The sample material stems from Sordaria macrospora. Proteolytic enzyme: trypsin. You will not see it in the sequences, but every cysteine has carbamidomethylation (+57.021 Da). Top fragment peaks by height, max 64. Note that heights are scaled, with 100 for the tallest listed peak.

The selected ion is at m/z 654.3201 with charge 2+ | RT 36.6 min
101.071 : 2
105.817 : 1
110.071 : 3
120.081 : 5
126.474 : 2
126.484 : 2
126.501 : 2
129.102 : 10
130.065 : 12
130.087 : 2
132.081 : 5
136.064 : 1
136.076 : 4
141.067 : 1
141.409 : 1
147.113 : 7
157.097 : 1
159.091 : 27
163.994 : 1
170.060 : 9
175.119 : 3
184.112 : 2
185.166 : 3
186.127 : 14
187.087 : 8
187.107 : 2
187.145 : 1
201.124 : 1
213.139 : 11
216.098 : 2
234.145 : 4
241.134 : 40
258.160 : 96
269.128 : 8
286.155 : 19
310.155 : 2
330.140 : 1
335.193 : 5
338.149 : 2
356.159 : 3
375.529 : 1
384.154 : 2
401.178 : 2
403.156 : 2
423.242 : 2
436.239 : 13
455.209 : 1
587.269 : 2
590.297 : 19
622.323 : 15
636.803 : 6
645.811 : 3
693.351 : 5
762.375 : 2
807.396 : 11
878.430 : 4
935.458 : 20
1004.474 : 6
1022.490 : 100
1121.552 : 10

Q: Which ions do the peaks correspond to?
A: 147.11 is y1 +K | 234.15 is y2 +S | 335.19 is y3 +T | 436.24 is y4 +T | 622.32 is y5 +W | 693.35 is y6 +A | 807.40 is y7 +N | 878.43 is y8 +A | 935.46 is y9 +G | 1022.49 is y10 +S | 1121.55 is y11 +V | 286.16 is b2 +WV | 129.10 is y1-H2O | 130.09 is y1-NH3 | 1004.47 is y10-H2O | 258.16 is a2 | 645.81 is p-NH3(2+) | 187.11 is internal VS | 216.10 is internal SGA | 330.14 is internal SGAN | 159.09 is W immonium

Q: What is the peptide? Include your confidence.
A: WVSGANAWTTSK (high)

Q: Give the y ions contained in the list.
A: y1, y2, y3, y4, y5, y6, y7, y8, y9, y10 and y11.

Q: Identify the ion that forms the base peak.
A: m/z 1022.490 is identified as y10, representing the last 10 residues (SGANAWTTSK), charge 1+.

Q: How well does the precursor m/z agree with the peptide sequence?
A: Taking 654.3226 as the calculated m/z, the error equals -3.8 ppm.

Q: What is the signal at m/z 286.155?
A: The peak at m/z 286.155 is assigned to b2, which represents the first 2 residues (WV), charge 1+.